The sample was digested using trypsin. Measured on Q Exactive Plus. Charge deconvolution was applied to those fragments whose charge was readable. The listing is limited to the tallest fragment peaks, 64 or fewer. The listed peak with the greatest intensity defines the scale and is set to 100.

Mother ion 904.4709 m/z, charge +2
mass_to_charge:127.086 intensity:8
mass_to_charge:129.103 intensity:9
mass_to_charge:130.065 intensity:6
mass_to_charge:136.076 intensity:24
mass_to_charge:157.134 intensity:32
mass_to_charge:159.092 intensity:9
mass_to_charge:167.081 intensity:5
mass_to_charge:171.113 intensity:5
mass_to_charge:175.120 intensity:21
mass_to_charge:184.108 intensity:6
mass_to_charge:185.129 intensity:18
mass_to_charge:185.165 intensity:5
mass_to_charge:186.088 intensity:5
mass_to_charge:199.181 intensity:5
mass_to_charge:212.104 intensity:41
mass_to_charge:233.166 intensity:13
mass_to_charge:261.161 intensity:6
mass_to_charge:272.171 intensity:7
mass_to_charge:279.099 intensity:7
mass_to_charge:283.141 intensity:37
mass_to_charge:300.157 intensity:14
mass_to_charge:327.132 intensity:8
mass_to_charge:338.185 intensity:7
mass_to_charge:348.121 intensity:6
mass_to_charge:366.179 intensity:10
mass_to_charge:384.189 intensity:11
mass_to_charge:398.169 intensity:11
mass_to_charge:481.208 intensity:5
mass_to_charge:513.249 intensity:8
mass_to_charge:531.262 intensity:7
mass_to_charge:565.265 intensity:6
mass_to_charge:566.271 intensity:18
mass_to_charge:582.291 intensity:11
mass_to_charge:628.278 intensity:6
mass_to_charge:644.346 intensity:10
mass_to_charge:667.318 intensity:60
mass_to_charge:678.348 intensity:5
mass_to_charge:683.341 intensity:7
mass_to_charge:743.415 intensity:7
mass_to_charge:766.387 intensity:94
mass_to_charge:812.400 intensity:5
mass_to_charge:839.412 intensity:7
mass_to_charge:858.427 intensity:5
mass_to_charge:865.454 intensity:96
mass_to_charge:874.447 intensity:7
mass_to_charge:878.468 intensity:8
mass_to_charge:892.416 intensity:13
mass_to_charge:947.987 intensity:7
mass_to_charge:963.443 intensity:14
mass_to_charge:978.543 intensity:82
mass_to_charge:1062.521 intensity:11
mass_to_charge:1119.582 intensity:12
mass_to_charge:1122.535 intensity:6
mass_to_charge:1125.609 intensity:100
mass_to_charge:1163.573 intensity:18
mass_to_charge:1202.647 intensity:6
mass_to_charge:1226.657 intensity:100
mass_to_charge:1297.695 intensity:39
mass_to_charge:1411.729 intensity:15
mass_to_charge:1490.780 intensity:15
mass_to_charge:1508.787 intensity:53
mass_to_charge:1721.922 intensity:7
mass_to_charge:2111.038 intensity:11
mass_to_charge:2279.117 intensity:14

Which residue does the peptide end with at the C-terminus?
Arginine, i.e. R.

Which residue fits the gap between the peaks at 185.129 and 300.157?
The residue matching the gap of 115.028 is aspartate (D), residue mass 115.027.

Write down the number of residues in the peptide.
16 amino acid residues.

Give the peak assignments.
136.076 → Y immonium
157.134 → a2
175.120 → y1
184.108 → internal PN-CO
185.129 → b2
186.088 → internal NA
212.104 → internal PN
233.166 → internal FL-CO
261.161 → internal FL
283.141 → internal PNA
300.157 → b3
327.132 → internal DPN
338.185 → y2
384.189 → internal PNAT
398.169 → internal DPNA
531.262 → internal PNATF
565.265 → b6-NH3
566.271 → y4
582.291 → b6
644.346 → internal PNATFL
667.318 → y5
683.341 → b7
766.387 → y6
865.454 → y7
978.543 → y8
1125.609 → y9
1226.657 → y10
1297.695 → y11
1411.729 → y12
1490.780 → y13-H2O
1508.787 → y13

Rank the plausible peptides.
1. AIDPNATFLVVTNNYR (secure, 99%)

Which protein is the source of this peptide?
2',3'-cyclic-nucleotide 2'-phosphodiesterase/3'-nucleotidase (WP5S18C02_04870, A0A6S5JFE3), residues 530 to 545 (shared; other genes: 2).

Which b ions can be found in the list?
b2, b3, b6 and b7.

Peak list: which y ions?
y1, y2, y4, y5, y6, y7, y8, y9, y10, y11, y12 and y13.

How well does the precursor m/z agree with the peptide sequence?
Taking 904.4705 as the calculated m/z, the error equals +0.4 ppm.